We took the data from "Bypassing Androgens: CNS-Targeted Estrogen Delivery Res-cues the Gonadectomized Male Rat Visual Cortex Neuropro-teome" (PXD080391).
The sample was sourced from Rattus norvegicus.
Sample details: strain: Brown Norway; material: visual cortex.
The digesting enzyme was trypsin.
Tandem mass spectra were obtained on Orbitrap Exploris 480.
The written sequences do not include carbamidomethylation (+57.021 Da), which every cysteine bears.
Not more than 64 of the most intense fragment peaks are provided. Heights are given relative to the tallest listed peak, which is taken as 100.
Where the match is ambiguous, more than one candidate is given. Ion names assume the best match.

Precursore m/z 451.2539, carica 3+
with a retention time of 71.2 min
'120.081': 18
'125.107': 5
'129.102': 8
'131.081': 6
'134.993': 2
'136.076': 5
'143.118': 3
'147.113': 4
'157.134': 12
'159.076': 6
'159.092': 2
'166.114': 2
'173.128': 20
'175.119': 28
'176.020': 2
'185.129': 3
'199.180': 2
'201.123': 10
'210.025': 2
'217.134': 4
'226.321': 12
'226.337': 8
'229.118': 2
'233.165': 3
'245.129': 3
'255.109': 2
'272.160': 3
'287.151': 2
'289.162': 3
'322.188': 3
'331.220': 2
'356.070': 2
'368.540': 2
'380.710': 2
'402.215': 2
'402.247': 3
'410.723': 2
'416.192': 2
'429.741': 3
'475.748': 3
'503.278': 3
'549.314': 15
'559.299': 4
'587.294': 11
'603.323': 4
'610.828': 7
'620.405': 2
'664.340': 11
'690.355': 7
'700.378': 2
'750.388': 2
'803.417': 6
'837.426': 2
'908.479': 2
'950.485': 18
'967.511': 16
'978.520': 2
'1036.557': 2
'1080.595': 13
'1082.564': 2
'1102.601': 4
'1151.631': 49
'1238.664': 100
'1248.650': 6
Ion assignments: 175.119 y1, 289.162 y2, 402.247 y3, 549.314 y4, 664.340 y5, 410.723 y6^2, 967.511 y7, 1080.595 y8, 1151.631 y9, 1238.664 y10, 201.123 b2, 272.160 b3, 803.417 y6-17, 402.215 y6-17^2, 950.485 y7-17, 475.748 y7-17^2, 610.828 y10-18^2, 173.128 a2, 131.081 SA-28 internal, 157.134 AI-28 internal, 159.076 SA internal, 185.129 AI internal, 120.081 imm(F)
Best hit: LSAIFRDFLNR (confidence 99%)
Formula: C62H98N18O16
Calculated mass: 1350.7408 Da
Intensity explained: 71%
Cleavages seen: 10 of 10
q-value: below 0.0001
From protein: Serine/threonine-protein kinase PAK 1 (Pak1, P35465)
Taxon: Rattus norvegicus
Observed mass: 1350.740 Da
Order not fixed by the main ion series: none